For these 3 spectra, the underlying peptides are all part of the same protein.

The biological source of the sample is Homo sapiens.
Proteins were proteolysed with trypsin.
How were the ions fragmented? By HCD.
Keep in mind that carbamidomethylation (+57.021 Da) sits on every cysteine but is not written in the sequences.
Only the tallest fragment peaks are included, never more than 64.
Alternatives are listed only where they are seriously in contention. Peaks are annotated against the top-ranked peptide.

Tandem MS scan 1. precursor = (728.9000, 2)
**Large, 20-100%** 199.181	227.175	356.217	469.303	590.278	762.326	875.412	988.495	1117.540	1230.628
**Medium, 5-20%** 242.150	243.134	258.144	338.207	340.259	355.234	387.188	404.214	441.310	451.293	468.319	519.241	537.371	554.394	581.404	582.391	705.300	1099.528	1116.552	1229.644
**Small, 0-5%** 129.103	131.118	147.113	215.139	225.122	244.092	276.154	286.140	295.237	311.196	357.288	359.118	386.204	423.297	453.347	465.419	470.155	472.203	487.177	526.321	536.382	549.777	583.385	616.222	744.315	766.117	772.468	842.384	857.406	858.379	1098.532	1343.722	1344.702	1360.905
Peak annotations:
* 129.103 = y1-H2O
* 147.113 = y1
* 199.181 = a2
* 215.139 = int LQ(deam)-CO
* 227.175 = b2
* 243.134 = int LQ(deam)
* 244.092 = int DQ
* 258.144 = y2-H2O
* 276.154 = y2
* 286.140 = int LGD
* 340.259 = b3
* 356.217 = int LLQ(deam)
* 359.118 = int GDAD
* 386.204 = y3-H2O
* 387.188 = y3-NH3
* 404.214 = y3
* 441.310 = a4
* 451.293 = b4-H2O
* 469.303 = b4
* 519.241 = y4
* 554.394 = a5
* 582.391 = b5
* 590.278 = y5
* 705.300 = y6
* 744.315 = y7-H2O
* 762.326 = y7
* 857.406 = y8-H2O
* 858.379 = y8-NH3
* 875.412 = y8
* 988.495 = y9
* 1099.528 = y10-H2O
* 1117.540 = y10
* 1230.628 = y11
Call: ILLQ(deam)LLGDADQEK [90%] / ILLQLLGDADQEK at M+1 [10%]
A deamidated peptide is hard to tell from a heavier isotope of the unmodified one.

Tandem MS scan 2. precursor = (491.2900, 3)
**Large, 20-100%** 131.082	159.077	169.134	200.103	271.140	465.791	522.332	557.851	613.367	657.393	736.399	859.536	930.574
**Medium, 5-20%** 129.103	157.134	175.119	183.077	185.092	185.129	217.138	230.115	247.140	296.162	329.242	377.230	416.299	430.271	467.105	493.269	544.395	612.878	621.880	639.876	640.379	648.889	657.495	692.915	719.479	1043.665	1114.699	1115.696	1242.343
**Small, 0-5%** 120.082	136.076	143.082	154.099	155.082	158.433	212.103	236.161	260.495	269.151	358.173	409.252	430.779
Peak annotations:
* 131.082 = a2
* 143.082 = int AA
* 157.134 = int AL-CO
* 159.077 = b2
* 175.119 = y1
* 185.129 = int AL
* 200.103 = int AQ
* 212.103 = b3-H2O
* 230.115 = b3
* 271.140 = int AAQ
* 329.242 = y5²⁺
* 358.173 = b4
* 416.299 = y3
* 430.271 = y7²⁺
* 465.791 = y8²⁺
* 522.332 = y9²⁺
* 544.395 = y4
* 557.851 = y10²⁺
* 612.878 = y11-H2O²⁺
* 613.367 = y11-NH3²⁺
* 621.880 = y11²⁺
* 640.379 = b13-H2O²⁺
* 648.889 = y12-NH3²⁺
* 657.393 = y12²⁺
* 692.915 = y13²⁺
* 859.536 = y7
* 930.574 = y8
* 1043.665 = y9
* 1114.699 = y10
Call: SAAQALASDLKKLR [99%]

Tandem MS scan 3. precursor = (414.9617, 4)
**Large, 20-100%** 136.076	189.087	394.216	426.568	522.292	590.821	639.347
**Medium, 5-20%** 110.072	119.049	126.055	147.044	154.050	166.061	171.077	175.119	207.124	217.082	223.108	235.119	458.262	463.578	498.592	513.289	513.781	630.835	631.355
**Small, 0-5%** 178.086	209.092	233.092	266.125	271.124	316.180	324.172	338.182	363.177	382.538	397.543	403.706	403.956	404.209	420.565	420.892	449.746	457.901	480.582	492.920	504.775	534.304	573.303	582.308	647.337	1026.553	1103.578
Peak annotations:
* 110.072 = imm H
* 136.076 = imm Y
* 175.119 = y1
* 189.087 = int SE-CO
* 207.124 = int PH-CO
* 217.082 = int SE
* 223.108 = a2
* 233.092 = b2-H2O
* 235.119 = int PH
* 266.125 = int HQ
* 316.180 = y5²⁺
* 338.182 = y2
* 363.177 = int PHQ
* 394.216 = y9³⁺
* 426.568 = y10³⁺
* 449.746 = y7-NH3²⁺
* 458.262 = y7²⁺
* 498.592 = y12³⁺
* 513.781 = y8-NH3²⁺
* 522.292 = y8²⁺
* 534.304 = y4
* 582.308 = y9-NH3²⁺
* 590.821 = y9²⁺
* 630.835 = y10-NH3²⁺
* 631.355 = y5
* 639.347 = y10²⁺
* 647.337 = int PHQQR
* 1026.553 = y8-NH3
Call: YSEPHQQRPPVYR [99%]

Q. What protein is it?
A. Testis-expressed protein 13A (TEX13A, Q9BXU3).

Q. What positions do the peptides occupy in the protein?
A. SAAQALASDLKKLR (102-115), ILLQLLGDADQEK (244-256), YSEPHQQRPPVYR (363-375).

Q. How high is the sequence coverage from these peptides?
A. 40 of 409 residues (10%).